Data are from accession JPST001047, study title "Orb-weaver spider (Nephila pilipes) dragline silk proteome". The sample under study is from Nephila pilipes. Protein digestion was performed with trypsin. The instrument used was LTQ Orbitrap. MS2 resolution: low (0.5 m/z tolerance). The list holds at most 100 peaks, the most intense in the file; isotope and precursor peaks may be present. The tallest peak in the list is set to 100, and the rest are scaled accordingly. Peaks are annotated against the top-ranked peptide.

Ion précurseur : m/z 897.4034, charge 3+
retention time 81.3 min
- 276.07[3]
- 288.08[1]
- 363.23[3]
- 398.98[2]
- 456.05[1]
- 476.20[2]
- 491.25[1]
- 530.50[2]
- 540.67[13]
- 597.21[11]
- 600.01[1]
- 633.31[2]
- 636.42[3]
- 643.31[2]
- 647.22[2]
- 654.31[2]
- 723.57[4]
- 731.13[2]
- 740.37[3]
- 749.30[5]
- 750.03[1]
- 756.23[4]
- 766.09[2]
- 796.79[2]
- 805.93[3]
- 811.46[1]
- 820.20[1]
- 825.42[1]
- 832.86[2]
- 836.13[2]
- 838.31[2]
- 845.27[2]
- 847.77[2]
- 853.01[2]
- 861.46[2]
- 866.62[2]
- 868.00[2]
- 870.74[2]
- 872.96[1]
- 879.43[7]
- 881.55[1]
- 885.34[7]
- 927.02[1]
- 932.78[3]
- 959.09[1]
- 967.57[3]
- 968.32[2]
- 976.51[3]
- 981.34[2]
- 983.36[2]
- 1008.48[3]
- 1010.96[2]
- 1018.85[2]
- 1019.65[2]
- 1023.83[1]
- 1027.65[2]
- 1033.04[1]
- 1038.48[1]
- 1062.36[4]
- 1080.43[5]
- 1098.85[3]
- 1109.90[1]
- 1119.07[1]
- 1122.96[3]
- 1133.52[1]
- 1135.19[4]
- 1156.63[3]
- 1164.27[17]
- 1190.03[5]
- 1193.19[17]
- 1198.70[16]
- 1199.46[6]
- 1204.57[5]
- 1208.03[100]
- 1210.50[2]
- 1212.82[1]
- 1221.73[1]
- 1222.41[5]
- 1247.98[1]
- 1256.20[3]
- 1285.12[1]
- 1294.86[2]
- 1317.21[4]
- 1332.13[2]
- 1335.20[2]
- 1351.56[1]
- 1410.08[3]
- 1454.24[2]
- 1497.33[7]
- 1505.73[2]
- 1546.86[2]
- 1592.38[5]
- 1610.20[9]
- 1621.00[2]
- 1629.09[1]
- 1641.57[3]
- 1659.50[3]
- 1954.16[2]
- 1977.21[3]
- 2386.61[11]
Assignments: 276.07 -> y2, 838.31 -> y7, 1497.33 -> y13, 1610.20 -> y14, 756.23 -> b7, 981.34 -> b10, 1080.43 -> b11, 540.67 -> b11(2+), 1193.19 -> b12, 597.21 -> b12(2+), 1164.27 -> b22(2+), 1208.03 -> b23(2+), 1062.36 -> b11-H2O, 1018.85 -> b20-H2O(2+), 1098.85 -> b21-H2O(2+), 1198.70 -> b23-H2O(2+)
Candidates:
* C[+57.0215]PSQGIIGPAVIPDDTC[+57.0215]ATTC[+57.0215]LSPC[+57.0215]	90%
Matched intensity: 51% | Backbone bonds with an ion: 7 of 24 | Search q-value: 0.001 | Organism: Nephila pilipes | Neutral mass: 2689.188 Da | Specificity: one end was not made by the enzyme